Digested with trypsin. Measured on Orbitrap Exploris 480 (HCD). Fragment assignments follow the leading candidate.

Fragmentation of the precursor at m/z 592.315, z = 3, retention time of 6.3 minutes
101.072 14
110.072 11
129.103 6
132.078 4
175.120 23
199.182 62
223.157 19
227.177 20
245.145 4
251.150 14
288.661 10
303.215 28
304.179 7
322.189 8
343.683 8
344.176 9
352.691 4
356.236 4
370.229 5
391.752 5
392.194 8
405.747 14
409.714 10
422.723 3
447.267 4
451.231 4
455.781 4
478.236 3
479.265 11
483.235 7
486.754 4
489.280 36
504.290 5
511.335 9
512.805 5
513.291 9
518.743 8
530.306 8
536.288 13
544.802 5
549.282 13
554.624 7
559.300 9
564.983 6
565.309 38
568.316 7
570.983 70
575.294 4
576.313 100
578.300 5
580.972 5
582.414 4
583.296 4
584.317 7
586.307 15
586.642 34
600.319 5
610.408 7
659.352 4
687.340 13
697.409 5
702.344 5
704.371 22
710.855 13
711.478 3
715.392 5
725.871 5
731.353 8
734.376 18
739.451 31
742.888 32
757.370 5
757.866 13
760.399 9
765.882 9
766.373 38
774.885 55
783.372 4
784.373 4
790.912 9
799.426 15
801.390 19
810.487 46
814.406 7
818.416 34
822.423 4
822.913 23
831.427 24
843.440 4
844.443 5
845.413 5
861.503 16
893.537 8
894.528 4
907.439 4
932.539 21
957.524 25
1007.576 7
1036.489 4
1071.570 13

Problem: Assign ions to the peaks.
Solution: 175.12 = y1 +R | 303.22 = y2 +K | 489.28 = y4 +GE | 245.15 = y4²⁺ | 576.31 = y5 +S | 288.66 = y5²⁺ | 704.37 = y6 +Q | 352.69 = y6²⁺ | 818.42 = y7 +N | 409.71 = y7²⁺ | 483.24 = y8²⁺ +M(+15.99) | 1036.49 = y9 +A | 518.74 = y9²⁺ | 710.86 = y12²⁺ +RVE | 774.89 = y13²⁺ +Q | 831.43 = y14²⁺ +L | 554.62 = y14³⁺ | 227.18 = b2 +LL | 511.34 = b4 +QR | 610.41 = b5 +V | 739.45 = b6 +E | 370.23 = b6²⁺ | 810.49 = b7 +A | 405.75 = b7²⁺ | 957.52 = b8 +M(+15.99) | 479.27 = b8²⁺ | 1071.57 = b9 +N | 536.29 = b9²⁺ | 600.32 = b10²⁺ +Q | 687.34 = y6-NH3 | 343.68 = y6-H2O²⁺ | 344.18 = y6-NH3²⁺ | 801.39 = y7-NH3 | 451.23 = y8-CH4SO²⁺ | 702.34 = y12-NH3²⁺ | 742.89 = y13-CH4SO²⁺ | 765.88 = y13-H2O²⁺ | 766.37 = y13-NH3²⁺ | 799.43 = y14-CH4SO²⁺ | 822.42 = y14-H2O²⁺ | 822.91 = y14-NH3²⁺ | 199.18 = a2 | 582.41 = a5 | 570.98 = precursor-CH4SO³⁺ | 586.31 = precursor-H2O³⁺ | 586.64 = precursor-NH3³⁺ | 101.07 = imm Q

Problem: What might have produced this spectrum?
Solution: LLQRVEAM(+15.99)NQSGEKR
Confidence in the match: very strong